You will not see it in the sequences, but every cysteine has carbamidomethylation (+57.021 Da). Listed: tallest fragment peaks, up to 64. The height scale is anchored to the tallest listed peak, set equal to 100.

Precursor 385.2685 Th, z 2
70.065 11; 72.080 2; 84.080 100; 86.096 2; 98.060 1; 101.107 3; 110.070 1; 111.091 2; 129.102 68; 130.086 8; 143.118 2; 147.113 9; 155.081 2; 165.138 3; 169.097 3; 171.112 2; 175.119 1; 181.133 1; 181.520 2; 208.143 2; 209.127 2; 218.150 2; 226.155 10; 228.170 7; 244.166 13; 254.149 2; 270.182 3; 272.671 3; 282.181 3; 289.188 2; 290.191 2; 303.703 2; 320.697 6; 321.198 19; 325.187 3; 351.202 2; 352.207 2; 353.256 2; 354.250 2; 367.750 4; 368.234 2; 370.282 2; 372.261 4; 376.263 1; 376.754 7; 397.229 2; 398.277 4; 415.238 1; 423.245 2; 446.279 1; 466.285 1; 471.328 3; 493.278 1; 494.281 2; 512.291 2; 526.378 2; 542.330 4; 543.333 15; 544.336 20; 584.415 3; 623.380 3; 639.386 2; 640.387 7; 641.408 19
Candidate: KGLVKPK (0.99)
Mods: none
Molecular formula: C36H68N10O8
Theoretical neutral mass: 768.5222 Da
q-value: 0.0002
Order not fixed by the main ion series: K1-G2
Fragment annotation: imm(P) at 70.07, imm(V) at 72.08, imm(K-NH3) at 84.08, imm(L/I) at 86.10, a1 at 101.11, y1-H2O at 129.10, y1-NH3 at 130.09, y1 at 147.11, b2-NH3 at 169.10, y2-H2O at 226.16, y2 at 244.17, b3-NH3 at 282.18, b6-NH3^2 at 303.70, y3-H2O at 354.25, a4 at 370.28, y3 at 372.26, prec-H2O^2 at 376.26, prec-NH3^2 at 376.75, b4 at 398.28, y4 at 471.33, b5 at 526.38, y5 at 584.42

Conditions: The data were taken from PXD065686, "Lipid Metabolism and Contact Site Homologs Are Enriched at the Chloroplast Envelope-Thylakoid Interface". The sample comes from Lathyrus oleraceus. The sample was digested using trypsin. Acquired on Orbitrap Eclipse.